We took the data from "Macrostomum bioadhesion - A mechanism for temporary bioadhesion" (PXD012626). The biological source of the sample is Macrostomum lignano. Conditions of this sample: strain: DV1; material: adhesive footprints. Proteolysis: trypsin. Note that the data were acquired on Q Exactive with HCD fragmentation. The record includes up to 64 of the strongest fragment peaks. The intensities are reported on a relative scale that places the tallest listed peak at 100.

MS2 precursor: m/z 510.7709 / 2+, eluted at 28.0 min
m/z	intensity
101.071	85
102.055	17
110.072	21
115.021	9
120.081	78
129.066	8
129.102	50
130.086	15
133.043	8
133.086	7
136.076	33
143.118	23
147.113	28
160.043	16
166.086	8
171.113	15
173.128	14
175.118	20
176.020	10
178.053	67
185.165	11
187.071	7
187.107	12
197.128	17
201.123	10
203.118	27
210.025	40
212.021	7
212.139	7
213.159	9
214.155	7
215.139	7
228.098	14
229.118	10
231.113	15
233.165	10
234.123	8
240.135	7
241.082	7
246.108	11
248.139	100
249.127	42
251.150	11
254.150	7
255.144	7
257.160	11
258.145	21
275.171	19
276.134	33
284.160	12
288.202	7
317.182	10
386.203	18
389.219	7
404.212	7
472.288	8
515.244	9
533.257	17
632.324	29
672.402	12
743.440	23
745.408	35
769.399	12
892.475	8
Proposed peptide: (cam)-AFLVEEQK, probable, 90%
Matched intensity: 51% | Bond coverage: 7 of 7 | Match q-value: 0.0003 | Measured neutral mass: 1019.527 Da
Fragment ions:
a2 248.139
a1 101.071
imm. F 120.081
y1-H2O 129.102
y6 745.408
b2 276.134
y5 632.324
y1 147.113
y2-NH3 258.145
y2 275.171
y3-H2O 386.203
imm. E 102.055
y4 533.257
y1-NH3 130.086
y2-H2O 257.160
int. LV-CO 185.165
int. VE-CO 201.123
int. VE 229.118
int. LV 213.159
y4-H2O 515.244
b1 129.066
y7 892.475
b3 389.219
y3 404.212